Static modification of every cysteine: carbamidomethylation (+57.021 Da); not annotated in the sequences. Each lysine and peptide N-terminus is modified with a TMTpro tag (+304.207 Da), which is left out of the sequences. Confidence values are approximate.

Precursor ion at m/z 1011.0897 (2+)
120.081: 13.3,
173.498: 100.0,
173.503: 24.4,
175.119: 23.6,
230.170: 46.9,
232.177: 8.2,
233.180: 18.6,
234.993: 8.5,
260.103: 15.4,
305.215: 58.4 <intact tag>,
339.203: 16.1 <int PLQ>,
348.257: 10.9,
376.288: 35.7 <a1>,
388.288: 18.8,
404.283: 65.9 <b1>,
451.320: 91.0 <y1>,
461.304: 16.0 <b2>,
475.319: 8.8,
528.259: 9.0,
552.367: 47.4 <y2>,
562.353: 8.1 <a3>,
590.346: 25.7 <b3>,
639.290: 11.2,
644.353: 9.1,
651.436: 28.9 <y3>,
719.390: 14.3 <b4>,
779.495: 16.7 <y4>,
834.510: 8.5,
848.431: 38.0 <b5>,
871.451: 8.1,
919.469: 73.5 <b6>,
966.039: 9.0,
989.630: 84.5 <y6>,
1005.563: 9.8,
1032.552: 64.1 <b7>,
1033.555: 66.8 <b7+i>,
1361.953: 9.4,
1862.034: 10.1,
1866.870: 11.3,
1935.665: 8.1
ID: VGEEEALPLQVTK (firm)
Error: -2.6 ppm | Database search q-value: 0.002 | Protein: Protein transport protein sec16 (Sec16a, A0A8I5ZPJ7) | Location: 811-823 | Order not fixed by the main ion series: P8-L9

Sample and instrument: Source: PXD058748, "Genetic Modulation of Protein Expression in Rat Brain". organism=Rattus norvegicus. Sample conditions: material: whole brain. The peptides result from digestion with trypsin. Fragmentation by HCD; spectra measured on Orbitrap Fusion.